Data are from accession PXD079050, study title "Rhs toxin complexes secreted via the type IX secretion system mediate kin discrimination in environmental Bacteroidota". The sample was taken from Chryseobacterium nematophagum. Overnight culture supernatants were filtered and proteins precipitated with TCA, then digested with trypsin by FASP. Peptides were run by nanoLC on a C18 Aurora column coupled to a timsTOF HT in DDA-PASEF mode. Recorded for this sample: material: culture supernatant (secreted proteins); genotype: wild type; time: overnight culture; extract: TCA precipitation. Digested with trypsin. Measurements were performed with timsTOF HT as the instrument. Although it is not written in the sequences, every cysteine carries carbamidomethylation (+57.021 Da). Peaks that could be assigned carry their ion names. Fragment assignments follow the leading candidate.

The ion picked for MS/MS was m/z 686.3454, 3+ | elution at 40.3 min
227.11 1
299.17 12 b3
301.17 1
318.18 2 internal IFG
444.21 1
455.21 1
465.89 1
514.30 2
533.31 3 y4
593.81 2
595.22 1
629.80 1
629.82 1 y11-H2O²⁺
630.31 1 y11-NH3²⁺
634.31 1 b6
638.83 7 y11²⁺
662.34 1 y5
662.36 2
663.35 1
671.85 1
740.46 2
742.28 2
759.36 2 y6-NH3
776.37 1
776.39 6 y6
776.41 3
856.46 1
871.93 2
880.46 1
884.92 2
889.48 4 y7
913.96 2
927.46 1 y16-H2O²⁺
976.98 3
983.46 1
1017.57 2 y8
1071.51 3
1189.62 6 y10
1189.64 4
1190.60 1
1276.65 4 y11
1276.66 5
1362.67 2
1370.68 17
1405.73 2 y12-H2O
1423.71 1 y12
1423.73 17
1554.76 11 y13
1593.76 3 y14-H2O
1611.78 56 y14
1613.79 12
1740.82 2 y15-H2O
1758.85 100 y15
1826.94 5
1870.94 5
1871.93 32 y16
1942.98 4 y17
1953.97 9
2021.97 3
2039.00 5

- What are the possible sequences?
  NAIFGMFSGDKINETEKR [confident]

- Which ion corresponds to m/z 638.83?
  The peak at m/z 638.83 belongs to y11²⁺, i.e. the last 11 residues (SGDKINETEKR), charge 2+.

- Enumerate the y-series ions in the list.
  y4, y5, y6, y7, y8, y10, y11, y12, y13, y14, y15, y16 and y17.

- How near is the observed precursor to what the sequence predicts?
  Since the calculated m/z is 686.3422, the error works out to +4.7 ppm.

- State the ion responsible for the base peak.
  The peak at m/z 1758.85 is y15: the last 15 residues (FGMFSGDKINETEKR), charge 1+.